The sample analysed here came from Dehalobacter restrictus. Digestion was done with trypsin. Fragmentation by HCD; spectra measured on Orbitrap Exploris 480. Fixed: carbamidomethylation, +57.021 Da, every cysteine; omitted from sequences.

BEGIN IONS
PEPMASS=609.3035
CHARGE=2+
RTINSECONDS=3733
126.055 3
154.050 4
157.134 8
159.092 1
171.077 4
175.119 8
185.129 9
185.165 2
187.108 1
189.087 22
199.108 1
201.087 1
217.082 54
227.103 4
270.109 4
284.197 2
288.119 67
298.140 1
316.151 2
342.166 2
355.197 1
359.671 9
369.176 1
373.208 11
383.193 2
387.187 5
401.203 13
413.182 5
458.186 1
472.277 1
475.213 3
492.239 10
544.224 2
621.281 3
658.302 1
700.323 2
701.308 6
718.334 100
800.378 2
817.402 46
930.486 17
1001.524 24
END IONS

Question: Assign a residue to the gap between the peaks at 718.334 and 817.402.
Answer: The gap is 99.068, which matches valine (V), residue mass 99.068.

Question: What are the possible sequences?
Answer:
1. SEAIVPEWMR (almost certain)

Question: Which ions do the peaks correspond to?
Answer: int(AI-CO) = 157.134; imm. W = 159.092; y1 = 175.119; int(AI) = 185.129; a2 = 189.087; int(PE-CO) = 199.108; int(EA) = 201.087; b2 = 217.082; int(PE) = 227.103; b3-H2O = 270.109; int(AIV) = 284.197; b3 = 288.119; y5^2 = 359.671; a4 = 373.208; b4-H2O = 383.193; b4 = 401.203; int(PEW) = 413.182; y3-NH3 = 475.213; y3 = 492.239; int(PEWM) = 544.224; y4 = 621.281; y5-H2O = 700.323; y5-NH3 = 701.308; y5 = 718.334; y6-NH3 = 800.378; y6 = 817.402; y7 = 930.486; y8 = 1001.524

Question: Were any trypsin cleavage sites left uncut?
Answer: Zero missed sites.

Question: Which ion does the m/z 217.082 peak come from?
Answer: Peak at m/z 217.082, assigned b2: the first 2 residues (SE), charge 1+.

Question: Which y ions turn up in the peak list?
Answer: y1, y3, y4, y5, y6, y7 and y8.